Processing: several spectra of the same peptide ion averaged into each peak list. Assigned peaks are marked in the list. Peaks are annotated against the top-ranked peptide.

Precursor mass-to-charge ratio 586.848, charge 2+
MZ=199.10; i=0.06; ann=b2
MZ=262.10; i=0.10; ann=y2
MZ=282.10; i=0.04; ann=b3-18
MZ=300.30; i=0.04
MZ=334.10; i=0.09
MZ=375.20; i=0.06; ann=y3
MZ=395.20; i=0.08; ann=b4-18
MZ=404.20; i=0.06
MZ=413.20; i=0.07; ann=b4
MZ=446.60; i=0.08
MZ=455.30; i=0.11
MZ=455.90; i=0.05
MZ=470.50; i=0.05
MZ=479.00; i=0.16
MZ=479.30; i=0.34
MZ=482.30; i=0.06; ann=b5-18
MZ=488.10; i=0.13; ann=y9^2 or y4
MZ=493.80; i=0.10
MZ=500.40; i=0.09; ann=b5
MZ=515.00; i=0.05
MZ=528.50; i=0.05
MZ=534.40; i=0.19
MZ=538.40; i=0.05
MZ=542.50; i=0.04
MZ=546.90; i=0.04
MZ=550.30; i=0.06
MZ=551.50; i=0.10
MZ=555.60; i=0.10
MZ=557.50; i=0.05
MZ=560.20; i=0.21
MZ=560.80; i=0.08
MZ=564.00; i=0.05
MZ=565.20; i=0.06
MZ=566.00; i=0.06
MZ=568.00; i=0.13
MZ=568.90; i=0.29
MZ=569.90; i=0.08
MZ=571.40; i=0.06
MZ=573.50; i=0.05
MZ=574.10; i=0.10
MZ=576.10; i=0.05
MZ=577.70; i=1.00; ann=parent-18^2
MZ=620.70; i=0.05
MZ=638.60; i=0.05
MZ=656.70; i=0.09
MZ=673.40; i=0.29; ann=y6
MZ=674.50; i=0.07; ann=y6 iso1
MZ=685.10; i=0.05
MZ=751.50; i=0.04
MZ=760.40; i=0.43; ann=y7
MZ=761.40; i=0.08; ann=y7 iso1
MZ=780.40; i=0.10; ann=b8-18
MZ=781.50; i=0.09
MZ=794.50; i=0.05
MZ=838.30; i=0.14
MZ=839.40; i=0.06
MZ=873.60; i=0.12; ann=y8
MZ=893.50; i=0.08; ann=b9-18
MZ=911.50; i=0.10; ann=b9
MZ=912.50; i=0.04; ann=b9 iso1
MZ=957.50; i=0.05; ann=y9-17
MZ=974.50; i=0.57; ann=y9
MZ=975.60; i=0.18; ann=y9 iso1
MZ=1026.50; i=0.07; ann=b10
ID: VVTLSGQLIDK
Probability: 99%
PTMs: none | Calculated monoisotopic mass: 1171.6812 Da | Explained intensity: 52% | Cleavages seen: 7 of 10 | Organism: Schizosaccharomyces pombe | Stretches of unproven order: G6-L8

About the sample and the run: The sample was prepared from Schizosaccharomyces pombe. The technique used to fragment the peptides was CID. MS2 resolution: low (0.5 m/z tolerance).